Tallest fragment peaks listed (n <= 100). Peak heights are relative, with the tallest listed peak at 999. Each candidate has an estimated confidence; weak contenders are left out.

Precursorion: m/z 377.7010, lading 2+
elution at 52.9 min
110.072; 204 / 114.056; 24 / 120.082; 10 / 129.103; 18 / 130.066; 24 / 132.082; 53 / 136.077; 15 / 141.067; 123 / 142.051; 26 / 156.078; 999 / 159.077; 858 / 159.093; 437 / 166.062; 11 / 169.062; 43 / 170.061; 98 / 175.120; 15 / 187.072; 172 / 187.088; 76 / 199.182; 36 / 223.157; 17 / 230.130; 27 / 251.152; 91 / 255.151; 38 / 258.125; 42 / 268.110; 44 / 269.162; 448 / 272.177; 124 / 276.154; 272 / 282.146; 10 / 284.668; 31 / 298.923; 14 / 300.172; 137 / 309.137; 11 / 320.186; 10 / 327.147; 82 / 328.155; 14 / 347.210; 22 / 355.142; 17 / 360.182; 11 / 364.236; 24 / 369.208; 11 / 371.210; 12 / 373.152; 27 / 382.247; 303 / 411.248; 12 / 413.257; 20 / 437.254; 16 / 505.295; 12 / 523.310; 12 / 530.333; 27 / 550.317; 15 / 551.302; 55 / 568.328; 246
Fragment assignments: immonium H (110.072), y(1) (156.078), a(2) (159.077), immonium W (159.093), b(2)-H2O (169.062), b(2) (187.072), AW-CO internal (230.130), y(2)-H2O (251.152), AW internal (258.125), y(2) (269.162), WL-CO internal (272.177), y(4)++ (284.668), WL internal (300.172), y(5)++ (320.186), b(3)-H2O (355.142), y(3)-H2O (364.236), AWL internal (371.210), b(3) (373.152), y(3) (382.247), WLL internal (413.257), y(4)-H2O (550.317), y(4) (568.328)
Leading candidate: DAWLLH 98%
PTMs: none; Chemical formula: C36H51N9O9; Calculated monoisotopic mass: 753.3810 Da; Bond coverage: 5 of 5; Order not fixed by the main ion series: none

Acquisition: The sample was prepared from Homo sapiens. Fragmentation was carried out by HCD.